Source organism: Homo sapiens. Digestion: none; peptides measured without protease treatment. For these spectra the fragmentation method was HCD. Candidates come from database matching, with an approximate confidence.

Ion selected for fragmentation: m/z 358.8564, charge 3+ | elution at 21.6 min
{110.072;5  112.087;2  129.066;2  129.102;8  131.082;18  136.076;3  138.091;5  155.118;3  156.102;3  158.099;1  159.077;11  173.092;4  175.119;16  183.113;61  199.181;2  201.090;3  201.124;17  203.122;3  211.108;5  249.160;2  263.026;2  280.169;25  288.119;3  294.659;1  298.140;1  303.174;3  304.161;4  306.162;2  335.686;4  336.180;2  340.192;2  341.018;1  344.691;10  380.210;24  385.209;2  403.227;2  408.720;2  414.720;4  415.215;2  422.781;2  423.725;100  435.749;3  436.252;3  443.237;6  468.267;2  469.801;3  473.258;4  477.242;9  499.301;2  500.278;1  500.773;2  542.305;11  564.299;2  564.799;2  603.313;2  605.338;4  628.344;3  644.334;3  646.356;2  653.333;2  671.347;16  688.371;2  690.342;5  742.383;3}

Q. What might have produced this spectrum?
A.
  EVSAEVRER 99%

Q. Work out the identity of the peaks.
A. immonium R-NH3 at 112.087, SA-CO internal at 131.082, SA internal at 159.077, y(1) at 175.119, a(2) at 201.124, b(2)-H2O at 211.108, y(4)(2+) at 280.169, SAE internal at 288.119, b(3)-H2O at 298.140, y(2) at 304.161, y(5)-H2O(2+) at 335.686, y(5)-NH3(2+) at 336.180, y(5)(2+) at 344.691, y(6)(2+) at 380.210, y(7)-H2O(2+) at 414.720, y(7)-NH3(2+) at 415.215, y(7)(2+) at 423.725, y(3)-NH3 at 443.237, y(8)(2+) at 473.258, y(4)-NH3 at 542.305, y(5)-NH3 at 671.347, y(5) at 688.371, y(6)-NH3 at 742.383

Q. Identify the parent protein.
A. Outer kinetochore KNL1 complex subunit ZWINT (ZWINT, O95229), residues 169 to 177.

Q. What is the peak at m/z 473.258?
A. mz=473.258; ion=y(8)(2+); description=the last 8 residues (VSAEVRER), charge 2+

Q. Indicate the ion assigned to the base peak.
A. What appears at m/z 423.725 is y(7)(2+), namely the last 7 residues (SAEVRER), charge 2+.

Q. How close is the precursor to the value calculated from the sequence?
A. Calculated m/z: 358.8561; error: +0.8 ppm.